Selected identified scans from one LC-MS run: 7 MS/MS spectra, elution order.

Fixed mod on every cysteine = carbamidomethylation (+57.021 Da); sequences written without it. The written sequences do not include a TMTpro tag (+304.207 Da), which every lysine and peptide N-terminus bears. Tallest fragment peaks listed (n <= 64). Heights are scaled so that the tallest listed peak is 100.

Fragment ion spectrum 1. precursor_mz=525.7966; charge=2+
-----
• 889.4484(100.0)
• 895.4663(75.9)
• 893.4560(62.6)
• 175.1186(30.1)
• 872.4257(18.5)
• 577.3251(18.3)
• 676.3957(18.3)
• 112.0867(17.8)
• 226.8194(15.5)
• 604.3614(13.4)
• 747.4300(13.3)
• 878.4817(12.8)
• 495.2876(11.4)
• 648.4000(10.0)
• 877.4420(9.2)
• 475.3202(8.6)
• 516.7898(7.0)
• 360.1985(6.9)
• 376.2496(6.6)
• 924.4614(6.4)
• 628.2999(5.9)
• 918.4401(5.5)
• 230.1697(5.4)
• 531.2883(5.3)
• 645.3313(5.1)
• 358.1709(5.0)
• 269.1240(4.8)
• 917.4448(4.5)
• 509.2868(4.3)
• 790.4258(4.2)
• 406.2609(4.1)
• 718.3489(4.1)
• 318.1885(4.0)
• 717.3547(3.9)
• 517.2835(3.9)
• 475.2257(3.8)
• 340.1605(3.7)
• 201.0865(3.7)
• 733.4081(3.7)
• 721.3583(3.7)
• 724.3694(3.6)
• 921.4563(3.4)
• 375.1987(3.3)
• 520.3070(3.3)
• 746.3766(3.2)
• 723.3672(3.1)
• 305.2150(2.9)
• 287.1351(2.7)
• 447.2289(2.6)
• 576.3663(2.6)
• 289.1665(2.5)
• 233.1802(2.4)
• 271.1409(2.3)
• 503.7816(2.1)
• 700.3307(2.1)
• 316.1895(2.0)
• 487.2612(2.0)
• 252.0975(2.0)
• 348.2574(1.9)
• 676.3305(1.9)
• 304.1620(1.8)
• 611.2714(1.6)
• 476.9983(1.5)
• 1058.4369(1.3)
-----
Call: TNGVAER (confidence 99%)
Theoretical neutral mass: 1049.5790 Da | Matched intensity: 26% | Bonds covered: 6 of 6 | Stretches of unproven order: none
Annotation:
m/z 175.1186: y1
m/z 304.1620: y2
m/z 375.1987: y3
m/z 531.2883: y5
m/z 645.3313: y6
m/z 406.2609: b1
m/z 520.3070: b2
m/z 577.3251: b3
m/z 676.3957: b4
m/z 747.4300: b5
m/z 287.1351: y2-NH3
m/z 358.1709: y3-NH3
m/z 628.2999: y6-NH3
m/z 648.4000: a4
m/z 516.7898: parent-H2O(2+)
m/z 517.2835: parent-NH3(2+)
m/z 271.1409: int. NGV
m/z 112.0867: Imm-R-NH3
m/z 305.2150: whole tag

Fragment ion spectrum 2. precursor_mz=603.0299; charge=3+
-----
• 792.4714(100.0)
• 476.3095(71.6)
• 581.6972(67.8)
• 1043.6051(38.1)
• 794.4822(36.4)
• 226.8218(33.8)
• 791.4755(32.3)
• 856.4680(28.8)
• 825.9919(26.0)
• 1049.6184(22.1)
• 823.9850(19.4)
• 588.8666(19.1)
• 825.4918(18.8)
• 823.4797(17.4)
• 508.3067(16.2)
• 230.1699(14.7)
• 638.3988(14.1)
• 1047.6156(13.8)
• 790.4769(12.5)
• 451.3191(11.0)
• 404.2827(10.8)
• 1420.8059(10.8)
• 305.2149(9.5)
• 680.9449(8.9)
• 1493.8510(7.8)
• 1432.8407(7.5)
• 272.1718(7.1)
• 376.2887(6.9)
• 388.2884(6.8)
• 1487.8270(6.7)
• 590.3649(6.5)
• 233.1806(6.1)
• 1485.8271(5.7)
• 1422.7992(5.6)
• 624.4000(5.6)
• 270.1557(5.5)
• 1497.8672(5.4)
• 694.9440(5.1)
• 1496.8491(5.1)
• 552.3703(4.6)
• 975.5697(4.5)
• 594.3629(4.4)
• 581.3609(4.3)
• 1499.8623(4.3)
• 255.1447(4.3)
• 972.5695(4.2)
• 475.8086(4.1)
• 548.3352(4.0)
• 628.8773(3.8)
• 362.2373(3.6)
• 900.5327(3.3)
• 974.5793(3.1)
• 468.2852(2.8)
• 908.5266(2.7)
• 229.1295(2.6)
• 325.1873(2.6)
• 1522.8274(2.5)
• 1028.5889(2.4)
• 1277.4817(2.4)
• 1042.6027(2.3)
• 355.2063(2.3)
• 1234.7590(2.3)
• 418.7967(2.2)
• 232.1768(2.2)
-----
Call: VKDPQVIM[Oxidation]PR (confidence 99%)
Theoretical neutral mass: 1806.0683 Da | Matched intensity: 42% | Bonds covered: 7 of 9 | Stretches of unproven order: P4-Q5, P9-R10
Annotation:
m/z 272.1718: y2
m/z 856.4680: y7
m/z 404.2827: b1
m/z 418.7967: b2(2+)
m/z 476.3095: b3(2+)
m/z 588.8666: b5(2+)
m/z 638.3988: b6(2+)
m/z 694.9440: b7(2+)
m/z 255.1447: y2-NH3
m/z 355.2063: y3-CH4SO
m/z 792.4714: y7-CH4SO
m/z 376.2887: a1
m/z 581.6972: parent-CH4SO(3+)
m/z 325.1873: int. PQV
m/z 305.2149: whole tag

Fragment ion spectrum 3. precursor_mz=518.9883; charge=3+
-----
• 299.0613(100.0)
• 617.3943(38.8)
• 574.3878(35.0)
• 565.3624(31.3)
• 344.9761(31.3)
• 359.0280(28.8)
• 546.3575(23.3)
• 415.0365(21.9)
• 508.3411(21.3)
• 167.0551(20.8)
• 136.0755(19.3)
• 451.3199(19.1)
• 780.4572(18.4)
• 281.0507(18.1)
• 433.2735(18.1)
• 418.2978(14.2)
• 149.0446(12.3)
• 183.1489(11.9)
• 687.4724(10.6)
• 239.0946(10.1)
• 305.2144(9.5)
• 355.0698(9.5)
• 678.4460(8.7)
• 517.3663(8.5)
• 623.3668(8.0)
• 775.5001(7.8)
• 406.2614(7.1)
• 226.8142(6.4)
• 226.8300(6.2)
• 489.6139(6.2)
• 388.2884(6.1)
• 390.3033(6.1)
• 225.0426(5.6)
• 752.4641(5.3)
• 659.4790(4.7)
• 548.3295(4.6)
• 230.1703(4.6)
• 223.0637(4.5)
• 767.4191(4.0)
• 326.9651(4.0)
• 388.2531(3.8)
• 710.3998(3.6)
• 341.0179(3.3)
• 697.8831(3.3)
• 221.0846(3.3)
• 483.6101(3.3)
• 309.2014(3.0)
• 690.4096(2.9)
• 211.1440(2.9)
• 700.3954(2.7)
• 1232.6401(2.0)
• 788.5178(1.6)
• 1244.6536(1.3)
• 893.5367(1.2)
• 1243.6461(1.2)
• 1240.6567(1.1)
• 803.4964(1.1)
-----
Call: QLAYPINK (confidence 99%)
Theoretical neutral mass: 1553.9427 Da | Matched intensity: 30% | Bonds covered: 7 of 7 | Stretches of unproven order: none
Annotation:
m/z 451.3199: y1
m/z 565.3624: y2
m/z 678.4460: y3
m/z 775.5001: y4
m/z 388.2531: y4(2+)
m/z 433.2735: b1
m/z 546.3575: b2
m/z 617.3943: b3
m/z 780.4572: b4
m/z 752.4641: a4
m/z 136.0755: Imm-Y
m/z 305.2144: whole tag

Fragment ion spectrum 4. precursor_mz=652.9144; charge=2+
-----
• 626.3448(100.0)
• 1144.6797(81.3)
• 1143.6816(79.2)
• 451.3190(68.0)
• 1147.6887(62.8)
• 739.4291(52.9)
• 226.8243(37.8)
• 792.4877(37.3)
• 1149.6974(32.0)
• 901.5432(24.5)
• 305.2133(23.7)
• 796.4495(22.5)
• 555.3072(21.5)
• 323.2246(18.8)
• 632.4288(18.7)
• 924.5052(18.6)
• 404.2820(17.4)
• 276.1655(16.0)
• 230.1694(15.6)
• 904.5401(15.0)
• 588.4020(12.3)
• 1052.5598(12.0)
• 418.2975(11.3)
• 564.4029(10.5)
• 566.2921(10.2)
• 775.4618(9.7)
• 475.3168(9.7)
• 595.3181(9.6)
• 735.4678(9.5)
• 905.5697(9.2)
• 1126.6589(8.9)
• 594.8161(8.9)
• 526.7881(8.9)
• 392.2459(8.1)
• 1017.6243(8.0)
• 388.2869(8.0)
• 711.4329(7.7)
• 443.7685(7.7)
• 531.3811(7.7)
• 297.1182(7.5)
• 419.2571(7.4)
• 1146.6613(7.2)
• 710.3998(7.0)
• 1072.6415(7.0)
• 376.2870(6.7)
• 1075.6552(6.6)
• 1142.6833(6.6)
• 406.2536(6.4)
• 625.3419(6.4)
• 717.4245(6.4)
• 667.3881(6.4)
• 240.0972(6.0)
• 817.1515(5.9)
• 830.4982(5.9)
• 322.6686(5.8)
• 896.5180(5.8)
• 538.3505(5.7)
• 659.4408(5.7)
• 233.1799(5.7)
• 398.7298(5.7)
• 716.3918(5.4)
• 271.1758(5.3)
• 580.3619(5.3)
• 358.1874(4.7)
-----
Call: VAIASTGIIR (confidence 90%)
Theoretical neutral mass: 1303.8148 Da | Matched intensity: 12% | Bonds covered: 6 of 9 | Stretches of unproven order: S5-G7, I9-R10
Annotation:
m/z 717.4245: y7
m/z 901.5432: y9
m/z 404.2820: b1
m/z 475.3168: b2
m/z 588.4020: b3
m/z 659.4408: b4
m/z 904.5401: b7
m/z 1017.6243: b8
m/z 271.1758: y2-NH3
m/z 376.2870: a1
m/z 305.2133: whole tag

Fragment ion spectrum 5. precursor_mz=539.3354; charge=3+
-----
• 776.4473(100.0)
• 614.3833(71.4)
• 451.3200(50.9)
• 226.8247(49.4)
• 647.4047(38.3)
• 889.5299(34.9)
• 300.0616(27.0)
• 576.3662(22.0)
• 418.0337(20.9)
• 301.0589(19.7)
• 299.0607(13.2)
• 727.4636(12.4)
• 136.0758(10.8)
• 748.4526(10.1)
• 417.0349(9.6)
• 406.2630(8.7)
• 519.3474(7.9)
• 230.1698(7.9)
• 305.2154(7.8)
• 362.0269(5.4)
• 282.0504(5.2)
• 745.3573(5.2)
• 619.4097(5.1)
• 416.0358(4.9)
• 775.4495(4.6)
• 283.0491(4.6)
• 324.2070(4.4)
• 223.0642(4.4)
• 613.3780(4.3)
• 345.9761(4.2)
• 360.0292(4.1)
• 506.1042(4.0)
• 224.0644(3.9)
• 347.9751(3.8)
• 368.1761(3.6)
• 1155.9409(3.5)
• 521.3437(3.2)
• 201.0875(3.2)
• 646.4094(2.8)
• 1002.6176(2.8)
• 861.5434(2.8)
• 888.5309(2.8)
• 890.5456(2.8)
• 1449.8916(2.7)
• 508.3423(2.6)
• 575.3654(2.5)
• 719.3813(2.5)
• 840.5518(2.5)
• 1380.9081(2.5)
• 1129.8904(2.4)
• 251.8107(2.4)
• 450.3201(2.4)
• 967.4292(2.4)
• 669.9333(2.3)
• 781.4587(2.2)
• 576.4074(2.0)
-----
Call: TLGAELLYK (confidence 99%)
Theoretical neutral mass: 1614.9842 Da | Matched intensity: 60% | Bonds covered: 8 of 8 | Stretches of unproven order: none
Annotation:
m/z 451.3200: y1
m/z 614.3833: y2
m/z 727.4636: y3
m/z 840.5518: y4
m/z 406.2630: b1
m/z 519.3474: b2
m/z 576.3662: b3
m/z 647.4047: b4
m/z 776.4473: b5
m/z 889.5299: b6
m/z 1002.6176: b7
m/z 619.4097: a4
m/z 748.4526: a5
m/z 201.0875: int. AE
m/z 136.0758: Imm-Y
m/z 305.2154: whole tag

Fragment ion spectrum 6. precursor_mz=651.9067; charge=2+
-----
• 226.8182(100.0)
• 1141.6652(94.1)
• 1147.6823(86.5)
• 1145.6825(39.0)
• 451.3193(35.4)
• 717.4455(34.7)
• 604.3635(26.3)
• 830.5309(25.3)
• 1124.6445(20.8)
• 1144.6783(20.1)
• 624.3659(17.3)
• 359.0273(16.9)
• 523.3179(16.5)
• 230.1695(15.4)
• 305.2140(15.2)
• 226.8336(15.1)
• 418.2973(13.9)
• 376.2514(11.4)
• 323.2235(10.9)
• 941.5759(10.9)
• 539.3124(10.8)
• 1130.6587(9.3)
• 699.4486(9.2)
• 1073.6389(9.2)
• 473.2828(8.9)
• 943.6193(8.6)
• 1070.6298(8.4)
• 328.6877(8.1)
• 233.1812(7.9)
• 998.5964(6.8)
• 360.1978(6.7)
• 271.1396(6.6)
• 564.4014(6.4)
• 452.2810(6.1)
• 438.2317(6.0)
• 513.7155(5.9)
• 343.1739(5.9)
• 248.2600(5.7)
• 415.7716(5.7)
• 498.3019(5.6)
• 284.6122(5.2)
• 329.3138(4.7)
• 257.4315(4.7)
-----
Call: GLEIILQGR (confidence 99%)
Theoretical neutral mass: 1301.7992 Da | Matched intensity: 19% | Bonds covered: 5 of 8 | Stretches of unproven order: L2-E3, Q7-R9
Annotation:
m/z 360.1978: y3
m/z 473.2828: y4
m/z 699.4486: y6
m/z 941.5759: y8
m/z 604.3635: b3
m/z 717.4455: b4
m/z 830.5309: b5
m/z 943.6193: b6
m/z 343.1739: y3-NH3
m/z 305.2140: whole tag

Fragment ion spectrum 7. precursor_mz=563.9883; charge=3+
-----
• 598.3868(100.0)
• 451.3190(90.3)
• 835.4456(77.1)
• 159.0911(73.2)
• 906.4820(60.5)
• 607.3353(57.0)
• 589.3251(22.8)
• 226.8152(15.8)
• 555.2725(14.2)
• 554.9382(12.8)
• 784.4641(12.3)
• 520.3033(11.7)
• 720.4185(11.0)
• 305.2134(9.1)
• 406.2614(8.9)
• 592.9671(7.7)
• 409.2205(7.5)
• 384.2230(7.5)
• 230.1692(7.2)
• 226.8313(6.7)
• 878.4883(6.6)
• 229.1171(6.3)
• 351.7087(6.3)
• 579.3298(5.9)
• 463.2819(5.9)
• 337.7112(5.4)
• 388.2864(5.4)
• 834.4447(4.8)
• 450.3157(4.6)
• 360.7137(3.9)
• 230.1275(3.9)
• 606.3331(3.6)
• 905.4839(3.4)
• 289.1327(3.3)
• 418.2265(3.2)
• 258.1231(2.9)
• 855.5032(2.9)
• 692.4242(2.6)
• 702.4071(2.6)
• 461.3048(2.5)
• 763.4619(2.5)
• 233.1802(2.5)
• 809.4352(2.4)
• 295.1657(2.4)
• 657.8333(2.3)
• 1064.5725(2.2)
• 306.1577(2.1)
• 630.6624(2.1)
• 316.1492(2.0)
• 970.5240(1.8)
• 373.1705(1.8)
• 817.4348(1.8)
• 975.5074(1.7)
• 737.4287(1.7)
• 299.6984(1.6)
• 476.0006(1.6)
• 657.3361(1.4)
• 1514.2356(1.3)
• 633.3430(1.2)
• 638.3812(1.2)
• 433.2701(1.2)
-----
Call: TGGSLDAWFK (confidence 99%)
Theoretical neutral mass: 1688.9383 Da | Matched intensity: 79% | Bonds covered: 9 of 9 | Stretches of unproven order: none
Annotation:
m/z 451.3190: y1
m/z 598.3868: y2
m/z 299.6984: y2(2+)
m/z 784.4641: y3
m/z 855.5032: y4
m/z 970.5240: y5
m/z 406.2614: b1
m/z 463.2819: b2
m/z 520.3033: b3
m/z 607.3353: b4
m/z 720.4185: b5
m/z 835.4456: b6
m/z 906.4820: b7
m/z 384.2230: y3-NH3(2+)
m/z 589.3251: b4-H2O
m/z 702.4071: b5-H2O
m/z 817.4348: b6-H2O
m/z 692.4242: a5
m/z 878.4883: a7
m/z 229.1171: int. LD
m/z 230.1275: int. AW-CO
m/z 258.1231: int. AW
m/z 316.1492: int. SLD
m/z 373.1705: int. GSLD
m/z 159.0911: Imm-W
m/z 305.2134: whole tag

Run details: Proteins were digested with trypsin. Spectra were acquired on Orbitrap Fusion Lumos.